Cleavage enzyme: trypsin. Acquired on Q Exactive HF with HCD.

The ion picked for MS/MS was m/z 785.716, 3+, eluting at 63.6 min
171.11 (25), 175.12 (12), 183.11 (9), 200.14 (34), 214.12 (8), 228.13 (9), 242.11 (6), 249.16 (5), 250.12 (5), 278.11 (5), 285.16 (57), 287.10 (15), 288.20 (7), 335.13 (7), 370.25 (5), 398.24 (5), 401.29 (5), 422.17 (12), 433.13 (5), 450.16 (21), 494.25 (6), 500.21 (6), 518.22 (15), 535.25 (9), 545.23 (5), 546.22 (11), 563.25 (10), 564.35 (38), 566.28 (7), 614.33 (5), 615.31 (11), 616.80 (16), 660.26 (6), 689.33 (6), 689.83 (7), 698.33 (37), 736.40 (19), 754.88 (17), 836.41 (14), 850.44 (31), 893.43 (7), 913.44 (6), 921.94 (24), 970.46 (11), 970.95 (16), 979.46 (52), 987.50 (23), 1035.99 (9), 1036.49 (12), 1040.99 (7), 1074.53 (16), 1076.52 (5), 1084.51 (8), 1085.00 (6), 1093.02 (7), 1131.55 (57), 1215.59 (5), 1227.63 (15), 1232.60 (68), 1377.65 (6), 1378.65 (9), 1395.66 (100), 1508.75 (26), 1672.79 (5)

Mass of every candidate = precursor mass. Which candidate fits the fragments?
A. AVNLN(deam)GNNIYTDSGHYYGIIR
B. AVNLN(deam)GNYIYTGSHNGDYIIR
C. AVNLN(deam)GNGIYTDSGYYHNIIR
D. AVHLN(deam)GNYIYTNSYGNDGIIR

Pick B, AVNLN(deam)GNYIYTGSHNGDYIIR.

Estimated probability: 99%
Peak annotations:
y1+ +R 175.12
y2+ +I 288.20
y3+ +I 401.29
y4+ +Y 564.35
y6+ +GD 736.40
y7+ +N 850.44
y8+ +H 987.50
y8++ 494.25
y9+ +S 1074.53
y10+ +G 1131.55
y10++ 566.28
y11+ +T 1232.60
y11++ 616.80
y12+ +Y 1395.66
y12++ 698.33
y13+ +I 1508.75
y13++ 754.88
y14++ +Y 836.41
y15++ +N 893.43
y16++ +G 921.94
y17++ +N(deam) 979.46
y18++ +L 1035.99
y19++ +N 1093.02
b2+ +AV 171.11
b3+ +N 285.16
b4+ +L 398.24
y12-H2O+ 1377.65
y12-NH3+ 1378.65
y12-H2O++ 689.33
y17-NH3++ 970.95
y19-NH3++ 1084.51
a4+ 370.25
int NL-CO 200.14
int VN 214.12
int NL 228.13
int NY-CO 250.12
int NY 278.11
int N(deam)GN 287.10
int GNY 335.13
int N(deam)GNY 450.16
y12-H2O++ isotope 689.83
y18++ isotope 1036.49